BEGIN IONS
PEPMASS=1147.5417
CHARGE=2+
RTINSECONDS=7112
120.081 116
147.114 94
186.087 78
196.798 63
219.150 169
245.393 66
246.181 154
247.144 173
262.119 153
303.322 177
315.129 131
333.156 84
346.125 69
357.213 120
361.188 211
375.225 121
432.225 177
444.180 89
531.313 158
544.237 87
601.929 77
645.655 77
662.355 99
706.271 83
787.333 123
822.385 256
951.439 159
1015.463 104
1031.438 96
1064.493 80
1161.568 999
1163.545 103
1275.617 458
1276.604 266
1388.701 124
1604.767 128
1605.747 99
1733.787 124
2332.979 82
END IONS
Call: VFNAEEDTLNPLEC[+57.0215]MGVEVK
Assignment confidence: secure
Other contenders: none close
Modified residues: carbamidomethylation on C14
Elemental formula: C98H156N24O35S2
Bond coverage: 15 of 19
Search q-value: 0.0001
Residues the ladder does not order: V1-F2, D7-T8, P11-L12, G16-V17
Labelled peaks: 120.081 imm. F, 147.114 y1, 186.087 NA internal, 219.150 a2, 246.181 y2, 247.144 b2, 262.119 FN internal, 315.129 NAE internal, 333.156 FNA internal, 346.125 EDT internal, 357.213 y3-H2O, 361.188 b3, 375.225 y3, 432.225 b4, 531.313 y5, 544.237 b5-NH3, 662.355 y6, 787.333 b7-H2O, 822.385 y7, 951.439 y8, 1015.463 y18-H2O++, 1161.568 y10, 1275.617 y11, 1388.701 y12, 1604.767 y14, 1733.787 y15

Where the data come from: Digestion of the proteins employed trypsin. How were the ions fragmented? By HCD.